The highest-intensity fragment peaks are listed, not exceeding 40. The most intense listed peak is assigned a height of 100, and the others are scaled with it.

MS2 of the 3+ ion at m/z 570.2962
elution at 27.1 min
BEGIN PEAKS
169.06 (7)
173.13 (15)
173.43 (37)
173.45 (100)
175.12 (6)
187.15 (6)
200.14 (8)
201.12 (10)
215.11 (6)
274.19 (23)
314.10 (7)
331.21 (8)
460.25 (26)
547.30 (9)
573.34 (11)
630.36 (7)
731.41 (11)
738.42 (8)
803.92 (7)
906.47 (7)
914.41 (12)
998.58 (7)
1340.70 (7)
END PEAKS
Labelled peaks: y1 +R 175.12 | y3 +VG 331.21 | y4 +E 460.25 | y5 +L 573.34 | y7 +GT 731.41 | y2-NH3 215.11 | b2-H2O 169.06
Match: EGQGFKIAM(+15.99)GTLEVGR (90%)
Elemental formula: C73H121N21O24S
Calculated mass: 1707.8614 Da
Mass error: +3.1 ppm
Explained intensity: 22%
Backbone bonds with an ion: 5 of 15
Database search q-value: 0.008
Protein's organism: Clostridioides difficile
Residues whose order the peaks leave open: E1-M9, G10-T11, V14-G15

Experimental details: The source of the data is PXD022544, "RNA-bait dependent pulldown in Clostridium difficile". The specimen is from Clostridioides difficile 630. Proteins were cut into peptides with trypsin. Spectra from Orbitrap Fusion, fragmentation method HCD.